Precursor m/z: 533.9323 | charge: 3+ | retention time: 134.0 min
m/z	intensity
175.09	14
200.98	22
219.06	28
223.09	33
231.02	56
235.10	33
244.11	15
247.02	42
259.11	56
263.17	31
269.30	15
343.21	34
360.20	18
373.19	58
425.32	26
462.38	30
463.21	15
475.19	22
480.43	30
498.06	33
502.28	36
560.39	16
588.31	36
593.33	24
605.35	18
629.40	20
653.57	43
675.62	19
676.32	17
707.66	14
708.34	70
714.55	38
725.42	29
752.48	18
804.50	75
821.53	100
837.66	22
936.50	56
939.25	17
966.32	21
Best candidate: EFNENDVVDIIHR [secure]
Calculated mass: 1598.7689 Da; Mass error: +3.9 ppm; Backbone bonds with an ion: 6 of 12; Protein's organism: Leishmania donovani; Stretches of unproven order: E1-N3, E4-N5, D6-V7, D9-I10, I11-H12
Assignments: y(1) (175.09), y(3) (425.32), y(5) (653.57), y(6) (752.48), y(8) (966.32), y(10)^2+ (605.35), b(10)^2+ (588.31), b(2)-18 (259.11), b(3)-18 (373.19), b(4)-18 (502.28)

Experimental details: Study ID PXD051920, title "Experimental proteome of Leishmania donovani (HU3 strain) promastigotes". Taxonomy: Leishmania donovani. Mid-log promastigotes lysed in SDS/urea buffer; S-Trap trypsin digestion or short-run SDS-PAGE in-gel digestion with trypsin or chymotrypsin; C18 desalting; nanoLC (180 min gradient, C18) on LTQ-Orbitrap Velos Pro, top-20 DDA with dynamic exclusion. Recorded for this sample: strain: HU3; material: promastigote cells; time: mid-logarithmic growth phase; medium: RPMI with 10% fetal bovine serum and hemin. The digesting enzyme was trypsin. Spectra from LTQ Orbitrap Velos. Low-resolution MS/MS; allow 0.5 m/z on fragment masses.